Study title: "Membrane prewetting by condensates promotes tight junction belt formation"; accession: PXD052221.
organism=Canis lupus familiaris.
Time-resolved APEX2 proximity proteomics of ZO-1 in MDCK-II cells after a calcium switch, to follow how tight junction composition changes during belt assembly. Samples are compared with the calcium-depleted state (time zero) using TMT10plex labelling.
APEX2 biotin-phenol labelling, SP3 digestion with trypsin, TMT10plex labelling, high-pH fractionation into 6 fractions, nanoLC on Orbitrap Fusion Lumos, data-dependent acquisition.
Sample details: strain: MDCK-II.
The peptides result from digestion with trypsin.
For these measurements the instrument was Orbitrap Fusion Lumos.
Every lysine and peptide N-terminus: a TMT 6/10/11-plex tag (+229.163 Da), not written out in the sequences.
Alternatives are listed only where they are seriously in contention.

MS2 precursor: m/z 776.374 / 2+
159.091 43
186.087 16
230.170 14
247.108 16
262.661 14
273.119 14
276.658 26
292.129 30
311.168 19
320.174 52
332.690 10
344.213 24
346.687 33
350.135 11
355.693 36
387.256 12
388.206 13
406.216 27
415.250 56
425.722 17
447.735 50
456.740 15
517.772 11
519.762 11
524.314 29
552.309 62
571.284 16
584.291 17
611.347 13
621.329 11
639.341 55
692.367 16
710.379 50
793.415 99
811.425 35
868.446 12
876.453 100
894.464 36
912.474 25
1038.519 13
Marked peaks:
344.213: b1
415.250: b2
552.309: b3
639.341: b4
710.379: b5
811.425: b6
406.216: b6++
912.474: b7
456.740: b7++
292.129: y2-H2O
350.135: y3-NH3
621.329: b4-H2O
692.367: b5-H2O
793.415: b6-H2O
894.464: b7-H2O
447.735: b7-H2O++
584.291: b9-H2O++
387.256: a2
524.314: a3
611.347: a4
186.087: internal-GQ
273.119: internal-SGQ
159.091: W immonium
230.170: intact tag
Putative IDs:
- NAHSATTWSGQY, probability 0.99
Modified residues: only the fixed ones | Elemental formula: C65[13C]4H99N18[15N]O22 | Calculated monoisotopic mass: 1550.7317 Da | Source protein: Streptavidin (P22629) | Organism: Streptomyces avidinii | Order not fixed by the main ion series: W8-Y12